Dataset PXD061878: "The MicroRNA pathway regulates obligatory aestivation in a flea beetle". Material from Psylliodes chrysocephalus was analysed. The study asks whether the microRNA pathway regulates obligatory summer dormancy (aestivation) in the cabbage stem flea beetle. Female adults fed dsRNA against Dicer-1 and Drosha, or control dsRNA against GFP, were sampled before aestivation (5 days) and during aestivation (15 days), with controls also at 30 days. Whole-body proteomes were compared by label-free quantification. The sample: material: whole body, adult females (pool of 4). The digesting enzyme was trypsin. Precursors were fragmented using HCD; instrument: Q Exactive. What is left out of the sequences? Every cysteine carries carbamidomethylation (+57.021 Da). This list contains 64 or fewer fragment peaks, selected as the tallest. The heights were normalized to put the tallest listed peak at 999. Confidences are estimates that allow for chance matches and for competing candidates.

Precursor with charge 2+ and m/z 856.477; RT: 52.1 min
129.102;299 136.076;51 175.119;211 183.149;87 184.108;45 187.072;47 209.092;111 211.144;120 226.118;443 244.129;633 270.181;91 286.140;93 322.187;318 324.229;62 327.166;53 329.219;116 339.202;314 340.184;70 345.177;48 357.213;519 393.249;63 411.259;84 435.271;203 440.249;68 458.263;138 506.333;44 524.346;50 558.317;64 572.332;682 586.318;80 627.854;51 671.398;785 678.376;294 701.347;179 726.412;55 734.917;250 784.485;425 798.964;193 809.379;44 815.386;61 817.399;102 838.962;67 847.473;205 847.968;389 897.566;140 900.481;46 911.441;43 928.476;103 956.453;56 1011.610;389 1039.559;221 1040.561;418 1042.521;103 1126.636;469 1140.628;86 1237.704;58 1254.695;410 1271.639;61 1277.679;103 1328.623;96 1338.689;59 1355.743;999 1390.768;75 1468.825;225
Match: DKITQDNILVHIFR
Chance of being right: 99%
Could also be: -
Chemical formula: C77H126N22O22; Monoisotopic mass: 1710.9417 Da; Intensity explained: 78%; Cleavages seen: 13 of 13; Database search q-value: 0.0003; Measured neutral mass: 1710.939 Da; Stretches of unproven order: none
Interpreted peaks:
- y1, 175.119
- b2-18, 226.118
- b2, 244.129
- y2, 322.187
- a3, 329.219
- b3-18, 339.202
- b3-17, 340.184
- b3, 357.213
- y3, 435.271
- b4-18, 440.249
- b4, 458.263
- y4, 572.332
- b5, 586.318
- y10^2, 627.854
- y5, 671.398
- y11^2, 678.376
- b6, 701.347
- y12^2, 734.917
- y6, 784.485
- y13^2, 798.964
- b7, 815.386
- parent-18^2, 847.473
- parent-17^2, 847.968
- y7, 897.566
- a8, 900.481
- b8-17, 911.441
- b8, 928.476
- y8, 1011.610
- y9, 1126.636
- b10, 1140.628
- y10, 1254.695
- b11, 1277.679
- y11, 1355.743
- b12, 1390.768
- y12, 1468.825